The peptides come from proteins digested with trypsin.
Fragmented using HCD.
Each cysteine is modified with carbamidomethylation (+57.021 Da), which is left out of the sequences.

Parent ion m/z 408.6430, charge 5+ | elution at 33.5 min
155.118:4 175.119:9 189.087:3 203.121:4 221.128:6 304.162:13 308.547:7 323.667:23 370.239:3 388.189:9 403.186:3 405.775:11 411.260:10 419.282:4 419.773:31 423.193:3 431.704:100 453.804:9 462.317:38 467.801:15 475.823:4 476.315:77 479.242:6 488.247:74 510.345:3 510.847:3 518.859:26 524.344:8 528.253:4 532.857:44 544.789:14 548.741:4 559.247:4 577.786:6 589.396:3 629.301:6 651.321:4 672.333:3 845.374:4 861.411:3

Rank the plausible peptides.
KRQGRIVIILSEGREER
How sure: 0.99

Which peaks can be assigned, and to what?
y1+ at 175.12 | y2+ at 304.16 | y5++ at 323.67 | b6++ at 370.24 | y6++ at 388.19 | b7-NH3++ at 411.26 | b7++ at 419.77 | y7-NH3++ at 423.19 | y7++ at 431.70 | b8-NH3++ at 467.80 | b8++ at 476.32 | y8-H2O++ at 479.24 | y8++ at 488.25 | b9-NH3++ at 524.34 | b9++ at 532.86 | y9++ at 544.79 | b10++ at 589.40 | y5-NH3+ at 629.30 | y7-NH3+ at 845.37

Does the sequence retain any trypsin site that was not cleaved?
Uncut after K1, R2, R5 and R14; total 4.

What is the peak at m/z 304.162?
The ion y2+ accounts for m/z 304.162: the last 2 residues (ER), charge 1+.

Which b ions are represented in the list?
b6, b7, b8, b9 and b10.

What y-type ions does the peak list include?
y1, y2, y5, y6, y7, y8 and y9.